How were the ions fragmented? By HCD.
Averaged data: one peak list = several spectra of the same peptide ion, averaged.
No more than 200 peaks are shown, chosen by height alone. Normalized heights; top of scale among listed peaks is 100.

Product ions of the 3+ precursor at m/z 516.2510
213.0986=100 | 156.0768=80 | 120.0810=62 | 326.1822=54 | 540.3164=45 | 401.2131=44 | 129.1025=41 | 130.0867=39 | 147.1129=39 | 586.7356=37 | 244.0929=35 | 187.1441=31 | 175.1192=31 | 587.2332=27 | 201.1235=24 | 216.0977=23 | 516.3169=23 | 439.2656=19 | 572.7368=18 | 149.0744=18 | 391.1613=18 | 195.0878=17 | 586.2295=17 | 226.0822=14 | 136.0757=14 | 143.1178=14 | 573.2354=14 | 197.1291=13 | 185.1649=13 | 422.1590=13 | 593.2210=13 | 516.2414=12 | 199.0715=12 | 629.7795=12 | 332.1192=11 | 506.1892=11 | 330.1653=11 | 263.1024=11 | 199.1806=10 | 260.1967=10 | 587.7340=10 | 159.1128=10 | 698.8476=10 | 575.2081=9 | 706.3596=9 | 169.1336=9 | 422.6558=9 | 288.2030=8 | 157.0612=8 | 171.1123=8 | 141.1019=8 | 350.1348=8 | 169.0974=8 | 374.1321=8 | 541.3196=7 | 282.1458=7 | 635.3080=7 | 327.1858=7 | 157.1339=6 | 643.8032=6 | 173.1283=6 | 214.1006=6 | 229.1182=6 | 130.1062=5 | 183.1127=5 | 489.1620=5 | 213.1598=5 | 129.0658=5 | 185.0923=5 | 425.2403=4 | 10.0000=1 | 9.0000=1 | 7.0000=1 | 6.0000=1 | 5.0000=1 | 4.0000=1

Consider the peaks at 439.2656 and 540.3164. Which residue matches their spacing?
Delta = 101.0508; match: threonine (T) (residue mass 101.0477).

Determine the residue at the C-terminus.
Residue: histidine (H).

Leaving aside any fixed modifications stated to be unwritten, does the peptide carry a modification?
No, none.

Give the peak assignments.
imm. F 120.0810; IG-28 internal 143.1178; y1 156.0768; IG internal 171.1123; y2-18 195.0878; DI-28 internal 201.1235; y2 213.0986; y2+i 214.1006; a2 216.0977; b2-18 226.0822; DI internal 229.1182; b2 244.0929; FD internal 263.1024; y3 326.1822; y3+i 327.1858; DIT internal 330.1653; FDS-18 internal 332.1192; FDS internal 350.1348; b3-17 374.1321; b3 391.1613; y4 439.2656; b4-17 489.1620; b4 506.1892; y5 540.3164; y5+i 541.3196; b5-18 575.2081; b5 593.2210

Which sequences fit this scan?
NEFDSVSDITLIGH, secure

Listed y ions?
y1, y2, y3, y4 and y5.

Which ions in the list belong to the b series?
b2, b3, b4 and b5.

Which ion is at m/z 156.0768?
m/z 156.0768 is labelled y1, which refers to the last residue (H), charge 1+.

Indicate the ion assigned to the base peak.
The peak at m/z 213.0986 comes from y2, that is, the last 2 residues (GH), charge 1+.